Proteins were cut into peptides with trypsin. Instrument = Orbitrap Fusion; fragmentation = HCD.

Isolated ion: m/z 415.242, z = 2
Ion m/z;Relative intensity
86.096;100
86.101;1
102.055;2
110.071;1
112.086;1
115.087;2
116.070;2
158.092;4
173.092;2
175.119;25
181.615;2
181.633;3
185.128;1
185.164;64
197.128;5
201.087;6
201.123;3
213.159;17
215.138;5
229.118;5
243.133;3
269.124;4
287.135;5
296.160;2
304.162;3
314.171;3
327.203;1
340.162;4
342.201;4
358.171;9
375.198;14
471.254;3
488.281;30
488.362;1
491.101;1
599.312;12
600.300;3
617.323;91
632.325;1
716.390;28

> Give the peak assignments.
y1 +R (175.119) | y2 +E (304.162) | y3 +A (375.198) | y4 +I (488.281) | y5 +E (617.323) | y6 +V (716.390) | b2 +IV (213.159) | b3 +E (342.201) | y1-NH3 (158.092) | y2-NH3 (287.135) | y3-NH3 (358.171) | y4-NH3 (471.254) | y5-H2O (599.312) | y5-NH3 (600.300) | a2 (185.164) | int. AE-CO (173.092) | int. IA (185.128) | int. AE (201.087) | int. VE-CO (201.123) | int. EI-CO (215.138) | int. VE (229.118) | int. EI (243.133) | int. EIA-H2O (296.160) | int. EIA (314.171) | Imm-L/I (86.096) | Imm-E (102.055) | Imm-R-NH3 (112.086)

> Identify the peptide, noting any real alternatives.
IVEIAER, 0.95

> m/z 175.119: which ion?
It is y1 at m/z 175.119: the last residue (R), charge 1+.